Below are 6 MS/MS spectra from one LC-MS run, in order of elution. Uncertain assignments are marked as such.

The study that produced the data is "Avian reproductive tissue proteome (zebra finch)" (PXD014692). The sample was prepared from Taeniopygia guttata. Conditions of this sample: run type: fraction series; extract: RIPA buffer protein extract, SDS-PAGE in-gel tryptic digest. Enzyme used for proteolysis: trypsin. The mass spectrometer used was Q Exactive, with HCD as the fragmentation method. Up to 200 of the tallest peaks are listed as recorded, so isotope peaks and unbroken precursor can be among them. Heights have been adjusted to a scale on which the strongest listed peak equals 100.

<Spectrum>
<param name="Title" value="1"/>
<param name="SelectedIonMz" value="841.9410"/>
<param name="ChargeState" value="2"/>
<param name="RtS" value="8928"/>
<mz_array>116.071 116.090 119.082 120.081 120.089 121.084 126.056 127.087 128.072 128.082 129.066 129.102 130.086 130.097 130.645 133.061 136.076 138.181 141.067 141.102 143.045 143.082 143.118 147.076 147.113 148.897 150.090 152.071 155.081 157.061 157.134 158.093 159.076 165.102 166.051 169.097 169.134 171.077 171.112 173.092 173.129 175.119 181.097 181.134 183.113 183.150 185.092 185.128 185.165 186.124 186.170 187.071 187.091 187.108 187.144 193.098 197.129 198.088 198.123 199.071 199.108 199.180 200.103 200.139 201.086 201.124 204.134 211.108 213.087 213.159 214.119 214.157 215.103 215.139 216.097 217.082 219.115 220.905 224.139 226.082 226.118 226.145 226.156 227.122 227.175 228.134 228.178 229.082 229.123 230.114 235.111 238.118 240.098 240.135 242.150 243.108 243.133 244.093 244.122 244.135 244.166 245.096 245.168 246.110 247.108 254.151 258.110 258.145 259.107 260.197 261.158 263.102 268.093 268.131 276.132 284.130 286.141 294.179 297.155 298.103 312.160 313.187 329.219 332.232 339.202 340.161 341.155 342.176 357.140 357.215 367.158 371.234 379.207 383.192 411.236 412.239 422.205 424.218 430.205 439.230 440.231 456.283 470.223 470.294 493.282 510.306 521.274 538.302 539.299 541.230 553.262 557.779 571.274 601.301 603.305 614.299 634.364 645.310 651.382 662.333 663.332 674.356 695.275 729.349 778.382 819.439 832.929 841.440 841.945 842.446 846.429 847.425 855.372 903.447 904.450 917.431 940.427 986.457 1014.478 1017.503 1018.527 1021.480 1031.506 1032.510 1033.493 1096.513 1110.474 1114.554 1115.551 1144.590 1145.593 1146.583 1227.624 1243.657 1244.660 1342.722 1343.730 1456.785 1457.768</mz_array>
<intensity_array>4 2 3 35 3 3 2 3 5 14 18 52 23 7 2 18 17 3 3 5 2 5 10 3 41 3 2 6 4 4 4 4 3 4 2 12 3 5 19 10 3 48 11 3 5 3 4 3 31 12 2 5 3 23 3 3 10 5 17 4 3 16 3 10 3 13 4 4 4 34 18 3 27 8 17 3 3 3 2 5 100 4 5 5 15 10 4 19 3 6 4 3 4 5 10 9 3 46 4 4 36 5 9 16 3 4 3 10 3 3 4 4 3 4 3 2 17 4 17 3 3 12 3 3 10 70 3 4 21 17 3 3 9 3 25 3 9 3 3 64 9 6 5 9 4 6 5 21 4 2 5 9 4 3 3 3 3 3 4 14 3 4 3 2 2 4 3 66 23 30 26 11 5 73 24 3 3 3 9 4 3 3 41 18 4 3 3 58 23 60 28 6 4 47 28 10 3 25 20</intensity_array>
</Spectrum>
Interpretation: PQNVVLQGPSPWGFR selected as M+1
Confidence: 99%
Next best: nothing close
Formula: C78H116N22O20 | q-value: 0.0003
Marked peaks: y1 at 175.119, y3 at 379.207, y5 at 662.333, y7 at 846.429, y8 at 903.447, y9 at 1031.506, y10 at 1144.590, y11 at 1243.657, y12 at 1342.722, y13 at 1456.785, b2 at 226.118, b3 at 340.161, b4 at 439.230, b5 at 538.302, b6 at 651.382, y1-NH3 at 158.093, y5-NH3 at 645.310, y9-NH3 at 1014.478, b4-NH3 at 422.205, b5-NH3 at 521.274, b8-NH3 at 819.439, a2 at 198.123, a4 at 411.236, a5 at 510.306, p-NH3^2 at 832.929, p^2 at 841.440, internal GP-CO at 127.087, internal GP at 155.081, internal PS at 185.092, internal VL-CO at 185.165, internal NV-CO at 186.124, internal VL at 213.159, internal NV at 214.119, internal LQ at 242.150, internal QN at 243.108, internal NVV at 313.187, internal QNV at 342.176, Imm-F at 120.081, Imm-F+i at 121.084, internal VL-CO+i at 186.170, b2+i at 227.122, a4+i at 412.239, b4+i at 440.231, y5+i at 663.332, p^2+i at 841.945, p^2+2i at 842.446, y7+i at 847.425, y8+i at 904.450, y9+i at 1032.510, y10+i at 1145.593, y11+i at 1244.660, y12+i at 1343.730

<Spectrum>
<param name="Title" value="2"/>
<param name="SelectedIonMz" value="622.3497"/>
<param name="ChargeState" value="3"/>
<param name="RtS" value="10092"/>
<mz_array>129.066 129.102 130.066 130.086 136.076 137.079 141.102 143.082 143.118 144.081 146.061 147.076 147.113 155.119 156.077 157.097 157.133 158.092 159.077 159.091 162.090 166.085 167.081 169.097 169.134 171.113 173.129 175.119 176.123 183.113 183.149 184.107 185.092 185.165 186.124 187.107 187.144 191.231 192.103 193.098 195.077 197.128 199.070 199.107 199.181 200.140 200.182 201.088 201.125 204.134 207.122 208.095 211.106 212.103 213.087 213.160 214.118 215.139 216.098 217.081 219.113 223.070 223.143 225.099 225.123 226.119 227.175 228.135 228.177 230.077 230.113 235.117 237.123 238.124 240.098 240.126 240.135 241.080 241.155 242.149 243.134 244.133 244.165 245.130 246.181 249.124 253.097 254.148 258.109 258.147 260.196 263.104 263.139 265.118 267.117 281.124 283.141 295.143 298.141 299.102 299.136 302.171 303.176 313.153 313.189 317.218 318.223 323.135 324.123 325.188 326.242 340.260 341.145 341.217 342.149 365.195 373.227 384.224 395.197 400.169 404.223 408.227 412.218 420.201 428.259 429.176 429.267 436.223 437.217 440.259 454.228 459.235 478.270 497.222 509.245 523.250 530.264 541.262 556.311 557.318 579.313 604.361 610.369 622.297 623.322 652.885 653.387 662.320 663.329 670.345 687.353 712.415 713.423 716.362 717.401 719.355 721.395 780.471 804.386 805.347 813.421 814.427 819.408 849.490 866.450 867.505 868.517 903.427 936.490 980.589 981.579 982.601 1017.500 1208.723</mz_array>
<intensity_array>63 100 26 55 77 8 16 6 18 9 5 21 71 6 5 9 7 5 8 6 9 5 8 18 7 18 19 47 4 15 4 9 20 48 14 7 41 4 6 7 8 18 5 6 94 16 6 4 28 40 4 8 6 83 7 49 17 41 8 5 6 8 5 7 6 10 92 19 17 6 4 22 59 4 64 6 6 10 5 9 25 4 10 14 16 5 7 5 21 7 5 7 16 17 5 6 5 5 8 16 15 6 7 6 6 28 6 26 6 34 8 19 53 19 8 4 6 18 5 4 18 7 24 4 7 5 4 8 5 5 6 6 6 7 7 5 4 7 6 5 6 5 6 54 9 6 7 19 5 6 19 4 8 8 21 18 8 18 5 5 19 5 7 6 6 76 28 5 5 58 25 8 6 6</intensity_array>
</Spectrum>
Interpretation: EQTLSPNIISGLHNIVK selected as M+2
Confidence: 85%
Next best: something else, probability 15%
Formula: C82H139N23O26 | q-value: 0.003
Marked peaks: y1 at 147.113, y2 at 246.181, y5 at 610.369, y7 at 780.471, y8 at 867.505, y9 at 980.589, y11^2 at 604.361, y12^2 at 652.885, b2 at 258.109, y1-H2O at 129.102, y1-NH3 at 130.086, y8-H2O at 849.490, b2-H2O at 240.098, b2-NH3 at 241.080, b3-H2O at 341.145, b4-H2O at 454.228, b5-H2O at 541.262, b13-NH3^2 at 687.353, a2 at 230.113, internal ISG-H2O at 240.135, internal ISG at 258.147, internal SPN-H2O at 281.124, internal SPN at 299.136, internal TLS at 302.171, internal PNI at 325.188, internal NII at 341.217, internal LHN at 365.195, internal LSPN at 412.218, b3-H2O+i at 342.149, y12^2+i at 653.387

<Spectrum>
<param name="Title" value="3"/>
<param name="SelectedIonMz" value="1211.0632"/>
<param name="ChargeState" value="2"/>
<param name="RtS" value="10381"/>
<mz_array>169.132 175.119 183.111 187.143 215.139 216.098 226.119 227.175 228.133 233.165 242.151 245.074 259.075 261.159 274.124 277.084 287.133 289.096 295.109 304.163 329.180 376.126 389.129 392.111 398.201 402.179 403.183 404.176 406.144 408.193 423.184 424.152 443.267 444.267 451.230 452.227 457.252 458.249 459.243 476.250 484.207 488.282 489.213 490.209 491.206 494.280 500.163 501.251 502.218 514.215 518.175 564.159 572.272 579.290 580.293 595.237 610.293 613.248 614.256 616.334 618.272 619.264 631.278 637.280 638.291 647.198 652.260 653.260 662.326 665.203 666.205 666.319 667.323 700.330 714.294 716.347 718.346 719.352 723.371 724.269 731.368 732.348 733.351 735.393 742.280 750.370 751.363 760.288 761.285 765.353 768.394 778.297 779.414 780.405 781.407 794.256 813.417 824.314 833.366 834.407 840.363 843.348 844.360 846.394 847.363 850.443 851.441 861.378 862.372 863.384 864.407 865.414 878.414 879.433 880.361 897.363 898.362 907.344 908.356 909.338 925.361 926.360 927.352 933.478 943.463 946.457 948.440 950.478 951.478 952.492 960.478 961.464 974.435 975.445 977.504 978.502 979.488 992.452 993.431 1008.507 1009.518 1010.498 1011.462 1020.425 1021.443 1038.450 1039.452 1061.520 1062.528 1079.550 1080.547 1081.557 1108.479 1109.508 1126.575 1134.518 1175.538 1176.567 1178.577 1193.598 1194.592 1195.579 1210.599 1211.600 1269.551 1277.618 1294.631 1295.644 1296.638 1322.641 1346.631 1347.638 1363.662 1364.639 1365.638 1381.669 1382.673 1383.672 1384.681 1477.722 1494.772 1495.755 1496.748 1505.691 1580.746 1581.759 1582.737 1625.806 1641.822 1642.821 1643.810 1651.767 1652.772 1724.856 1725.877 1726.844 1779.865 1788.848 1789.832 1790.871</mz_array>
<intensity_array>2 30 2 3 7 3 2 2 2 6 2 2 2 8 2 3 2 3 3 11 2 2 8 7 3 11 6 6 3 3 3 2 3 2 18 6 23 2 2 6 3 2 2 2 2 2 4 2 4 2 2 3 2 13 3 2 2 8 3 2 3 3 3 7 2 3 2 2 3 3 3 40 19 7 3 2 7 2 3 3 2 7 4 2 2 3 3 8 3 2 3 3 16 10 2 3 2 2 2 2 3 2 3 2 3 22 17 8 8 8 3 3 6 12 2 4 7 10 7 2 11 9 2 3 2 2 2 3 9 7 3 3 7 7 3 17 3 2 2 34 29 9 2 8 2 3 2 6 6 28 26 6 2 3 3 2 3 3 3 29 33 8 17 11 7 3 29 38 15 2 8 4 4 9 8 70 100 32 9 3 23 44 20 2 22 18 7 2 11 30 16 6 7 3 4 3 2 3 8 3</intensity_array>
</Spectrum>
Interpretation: LTGDDEM(ox)FLSTNAGTALSQFER selected as M+2
Confidence: 99%
Next best: nothing close
Formula: C102H159N27O39S | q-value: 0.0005
Marked peaks: y1 at 175.119, y2 at 304.163, y3 at 451.230, y4 at 579.290, y5 at 666.319, y6 at 779.414, y7 at 850.443, y8 at 951.478, y9 at 1008.507, y10 at 1079.550, y11 at 1193.598, y12 at 1294.631, y13 at 1381.669, y14 at 1494.772, y15 at 1641.822, y16 at 1788.848, b2 at 215.139, b5 at 502.218, b7 at 778.297, b8 at 925.361, b9 at 1038.450, y2-NH3 at 287.133, y8-H2O at 933.478, y10-H2O at 1061.520, y10-NH3 at 1062.528, y11-NH3 at 1176.567, y12-NH3 at 1277.618, y13-H2O at 1363.662, y13-NH3 at 1364.639, y14-NH3 at 1477.722, y16-CH4SO at 1724.856, b5-H2O at 484.207, b6-H2O at 613.248, b7-CH4SO at 714.294, b7-H2O at 760.288, b8-H2O at 907.344, b9-H2O at 1020.425, a2 at 187.143, a8 at 897.363, internal TN at 216.098, internal FL-CO at 233.165, internal EM(ox)-H2O at 259.075, internal FL at 261.159, internal EM(ox) at 277.084, internal M(ox)F at 295.109, internal LSQ at 329.180, internal TGDD at 389.129, internal DEM(ox) at 392.111, internal EM(ox)F-H2O at 406.144, internal M(ox)FL at 408.193, internal EM(ox)F at 424.152, internal LSQF at 476.250, y4+i at 580.293, b6-H2O+i at 614.256, y5+i at 667.323, b7-H2O+i at 761.285, y7+i at 851.441, a8+i at 898.362, b8+i at 926.360, y9+i at 1009.518, b9+i at 1039.452, y10+i at 1080.547, y10+2i at 1081.557, y11+i at 1194.592, y12+i at 1295.644, y12+2i at 1296.638, y13-NH3+i at 1365.638, y13+i at 1382.673, y13+2i at 1383.672, y13+3i at 1384.681, y15+i at 1642.821

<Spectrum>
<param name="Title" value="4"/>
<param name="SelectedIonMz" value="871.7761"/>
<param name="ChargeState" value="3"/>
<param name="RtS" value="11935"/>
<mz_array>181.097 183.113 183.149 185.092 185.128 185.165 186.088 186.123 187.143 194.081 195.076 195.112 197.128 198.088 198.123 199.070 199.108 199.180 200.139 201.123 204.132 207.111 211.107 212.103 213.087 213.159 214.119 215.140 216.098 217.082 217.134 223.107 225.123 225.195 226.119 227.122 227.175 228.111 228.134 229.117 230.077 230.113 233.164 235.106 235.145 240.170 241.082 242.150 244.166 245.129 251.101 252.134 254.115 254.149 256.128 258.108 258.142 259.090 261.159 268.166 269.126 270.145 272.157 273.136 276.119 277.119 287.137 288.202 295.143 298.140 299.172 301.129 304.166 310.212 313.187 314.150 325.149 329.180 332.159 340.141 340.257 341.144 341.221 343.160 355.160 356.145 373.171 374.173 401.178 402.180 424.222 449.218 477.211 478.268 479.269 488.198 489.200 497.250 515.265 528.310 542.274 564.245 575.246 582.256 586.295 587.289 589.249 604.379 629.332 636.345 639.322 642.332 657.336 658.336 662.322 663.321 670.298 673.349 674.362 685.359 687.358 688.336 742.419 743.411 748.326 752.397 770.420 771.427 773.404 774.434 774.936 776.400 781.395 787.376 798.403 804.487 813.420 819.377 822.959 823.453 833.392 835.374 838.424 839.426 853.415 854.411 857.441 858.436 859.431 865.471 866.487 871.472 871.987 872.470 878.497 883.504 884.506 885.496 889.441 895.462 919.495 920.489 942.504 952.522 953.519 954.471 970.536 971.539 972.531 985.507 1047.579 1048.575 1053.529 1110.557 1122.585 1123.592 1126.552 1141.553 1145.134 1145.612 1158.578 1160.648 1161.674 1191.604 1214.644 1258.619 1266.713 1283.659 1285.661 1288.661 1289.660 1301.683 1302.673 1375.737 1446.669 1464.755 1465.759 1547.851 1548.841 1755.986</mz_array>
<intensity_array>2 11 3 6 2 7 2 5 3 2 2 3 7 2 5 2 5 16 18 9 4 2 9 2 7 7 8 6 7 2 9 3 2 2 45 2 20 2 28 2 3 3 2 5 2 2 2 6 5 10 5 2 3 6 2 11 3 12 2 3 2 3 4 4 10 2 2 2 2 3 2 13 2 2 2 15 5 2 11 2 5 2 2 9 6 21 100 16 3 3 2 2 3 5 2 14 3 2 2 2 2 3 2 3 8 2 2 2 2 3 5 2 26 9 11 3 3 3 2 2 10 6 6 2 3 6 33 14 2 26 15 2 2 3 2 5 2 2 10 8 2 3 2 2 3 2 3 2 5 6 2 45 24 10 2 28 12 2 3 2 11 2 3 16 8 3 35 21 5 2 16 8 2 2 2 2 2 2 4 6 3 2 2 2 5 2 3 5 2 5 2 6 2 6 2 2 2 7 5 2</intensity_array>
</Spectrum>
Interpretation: HYTIAALLSPFSYSTTAVVTDPQE selected as M+2
Confidence: 99%
Next best: nothing close
Formula: C119H179N27O39 | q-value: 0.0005
Marked peaks: y2 at 276.119, y3 at 373.171, y4 at 488.198, y5 at 589.249, y7 at 787.376, b2 at 301.129, b3 at 402.180, b4 at 515.265, b5 at 586.295, b6 at 657.336, b7 at 770.420, b8 at 883.504, b9 at 970.536, b11 at 1214.644, b12 at 1301.683, b13 at 1464.755, b14^2 at 776.400, y2-H2O at 258.108, y2-NH3 at 259.090, y3-H2O at 355.160, y3-NH3 at 356.145, y6-H2O at 670.298, b4-H2O at 497.250, b6-H2O at 639.322, b9-H2O at 952.522, a2 at 273.136, a7 at 742.419, internal LS-H2O at 183.113, internal SP at 185.092, internal IA at 185.128, internal TI-CO at 187.143, internal TI-H2O at 197.128, internal PQ-CO at 198.123, internal TD-H2O at 199.070, internal LL-CO at 199.180, internal LS at 201.123, internal FS-CO at 207.111, internal DP at 213.087, internal TI at 215.140, internal TD at 217.082, internal PF-CO at 217.134, internal SY-CO at 223.107, internal PQ at 226.119, internal LL at 227.175, internal FS at 235.106, internal PF at 245.129, internal SY at 251.101, internal SPF-H2O at 314.150, internal SPF at 332.159, internal DPQ at 341.144, internal PFSYS at 582.256, internal PQ+i at 227.122, y3+i at 374.173, y4+i at 489.200, b6+i at 658.336, b7+i at 771.427, b8+i at 884.506, b9-H2O+i at 953.519, b9+i at 971.539, b13+i at 1465.759

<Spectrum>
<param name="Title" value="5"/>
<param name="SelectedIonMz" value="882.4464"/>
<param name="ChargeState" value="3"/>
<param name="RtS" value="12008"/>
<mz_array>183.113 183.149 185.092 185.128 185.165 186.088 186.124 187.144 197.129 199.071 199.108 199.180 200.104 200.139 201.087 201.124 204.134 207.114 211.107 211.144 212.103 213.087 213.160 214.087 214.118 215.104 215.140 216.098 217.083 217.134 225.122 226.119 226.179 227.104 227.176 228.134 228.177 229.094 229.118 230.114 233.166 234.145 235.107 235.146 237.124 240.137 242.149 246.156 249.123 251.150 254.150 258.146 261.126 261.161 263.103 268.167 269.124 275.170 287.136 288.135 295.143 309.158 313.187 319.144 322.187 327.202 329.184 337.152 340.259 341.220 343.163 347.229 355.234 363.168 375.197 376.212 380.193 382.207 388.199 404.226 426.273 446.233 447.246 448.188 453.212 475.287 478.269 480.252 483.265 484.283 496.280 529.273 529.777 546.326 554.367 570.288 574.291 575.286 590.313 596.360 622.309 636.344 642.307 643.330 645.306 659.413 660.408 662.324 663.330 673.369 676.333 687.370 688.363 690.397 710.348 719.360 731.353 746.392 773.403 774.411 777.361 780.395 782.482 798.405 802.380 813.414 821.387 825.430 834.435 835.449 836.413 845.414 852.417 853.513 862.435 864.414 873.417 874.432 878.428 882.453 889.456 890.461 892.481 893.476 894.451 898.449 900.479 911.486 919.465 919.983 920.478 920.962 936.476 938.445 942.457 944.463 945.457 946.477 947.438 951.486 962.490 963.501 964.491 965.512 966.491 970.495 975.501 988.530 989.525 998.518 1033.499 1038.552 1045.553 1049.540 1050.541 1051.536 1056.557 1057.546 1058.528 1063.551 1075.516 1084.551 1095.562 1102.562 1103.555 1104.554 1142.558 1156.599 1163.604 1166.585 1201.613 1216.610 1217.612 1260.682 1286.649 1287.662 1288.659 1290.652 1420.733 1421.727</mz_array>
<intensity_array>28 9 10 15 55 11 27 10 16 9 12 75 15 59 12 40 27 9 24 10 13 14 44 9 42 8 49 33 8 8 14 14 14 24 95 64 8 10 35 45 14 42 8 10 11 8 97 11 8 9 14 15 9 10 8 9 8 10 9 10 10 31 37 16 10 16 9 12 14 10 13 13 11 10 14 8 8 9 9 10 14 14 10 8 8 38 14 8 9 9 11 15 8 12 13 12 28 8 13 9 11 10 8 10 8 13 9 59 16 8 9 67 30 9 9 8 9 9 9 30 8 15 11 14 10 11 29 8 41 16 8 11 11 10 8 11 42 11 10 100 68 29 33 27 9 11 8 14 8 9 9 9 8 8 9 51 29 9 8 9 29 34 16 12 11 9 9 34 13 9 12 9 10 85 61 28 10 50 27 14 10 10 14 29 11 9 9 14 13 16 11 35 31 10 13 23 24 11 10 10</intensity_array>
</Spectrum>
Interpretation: IQASAM(ox)AFKQMEQISQFLQAAER selected as M+3
Confidence: 55%
Next best: IQASAMAFKQM(ox)EQISQFLQAAER selected as M+3, probability 35%
The peaks do not settle the modification site.
Marked peaks for the leading candidate: y3 at 375.197, y4 at 446.233, y5 at 574.291, y6 at 687.370, y7 at 834.435, y8 at 962.490, y9 at 1049.540, y11 at 1290.652, y12^2 at 710.348, b2 at 242.149, b3 at 313.187, b9 at 964.491, y2-NH3 at 287.136, y4-NH3^2 at 215.104, b2-NH3 at 225.122, b4-H2O at 382.207, b9-H2O at 946.477, b10-NH3 at 1075.516, y8+i at 963.501, y9+i at 1050.541, y9+2i at 1051.536

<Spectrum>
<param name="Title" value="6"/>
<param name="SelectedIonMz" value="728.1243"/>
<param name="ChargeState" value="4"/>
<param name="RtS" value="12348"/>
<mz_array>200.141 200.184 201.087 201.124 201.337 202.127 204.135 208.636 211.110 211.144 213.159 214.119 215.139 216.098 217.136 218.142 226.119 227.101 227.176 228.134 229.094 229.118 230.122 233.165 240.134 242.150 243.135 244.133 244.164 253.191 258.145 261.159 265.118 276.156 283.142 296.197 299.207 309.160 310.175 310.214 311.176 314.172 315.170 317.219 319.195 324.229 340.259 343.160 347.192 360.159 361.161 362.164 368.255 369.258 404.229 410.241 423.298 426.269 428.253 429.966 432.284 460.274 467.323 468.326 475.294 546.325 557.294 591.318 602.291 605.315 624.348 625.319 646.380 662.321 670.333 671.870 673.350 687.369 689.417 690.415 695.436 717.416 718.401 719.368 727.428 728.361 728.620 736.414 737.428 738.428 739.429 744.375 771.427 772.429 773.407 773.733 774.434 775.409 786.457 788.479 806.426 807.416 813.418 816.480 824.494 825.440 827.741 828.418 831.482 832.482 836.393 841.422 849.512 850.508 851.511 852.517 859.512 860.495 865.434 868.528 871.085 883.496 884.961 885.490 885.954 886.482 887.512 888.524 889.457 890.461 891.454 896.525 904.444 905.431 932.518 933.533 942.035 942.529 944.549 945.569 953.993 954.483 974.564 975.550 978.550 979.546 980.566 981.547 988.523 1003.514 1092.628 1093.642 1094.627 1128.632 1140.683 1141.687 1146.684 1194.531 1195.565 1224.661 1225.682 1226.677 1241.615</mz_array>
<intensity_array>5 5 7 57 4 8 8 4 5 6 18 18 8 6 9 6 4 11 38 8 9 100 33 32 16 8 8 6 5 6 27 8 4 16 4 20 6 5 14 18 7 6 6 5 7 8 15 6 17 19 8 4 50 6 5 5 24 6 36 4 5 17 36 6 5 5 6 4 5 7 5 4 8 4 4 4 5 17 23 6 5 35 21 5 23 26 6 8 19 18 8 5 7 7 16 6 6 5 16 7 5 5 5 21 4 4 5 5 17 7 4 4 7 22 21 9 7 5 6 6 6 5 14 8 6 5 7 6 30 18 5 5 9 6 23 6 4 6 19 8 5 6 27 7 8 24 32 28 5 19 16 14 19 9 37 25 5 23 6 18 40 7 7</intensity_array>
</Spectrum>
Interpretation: LGKEYSPEVHSAVDKFM(ox)SAVASVLAEK selected as M+1
Confidence: 99%
Next best: nothing close
Formula: C129H206N32O42S | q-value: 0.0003
Marked peaks: y2 at 276.156, y3 at 347.192, y4 at 460.274, y6 at 646.380, y7 at 717.416, y8 at 816.480, y9 at 887.512, y10 at 974.564, y17^2 at 884.961, y21^3 at 744.375, y22^3 at 773.407, y23^3 at 827.741, b3 at 299.207, b4 at 428.253, b5 at 591.318, b7 at 775.409, b8 at 904.444, b9 at 1003.514, y2-H2O at 258.145, b4-H2O at 410.241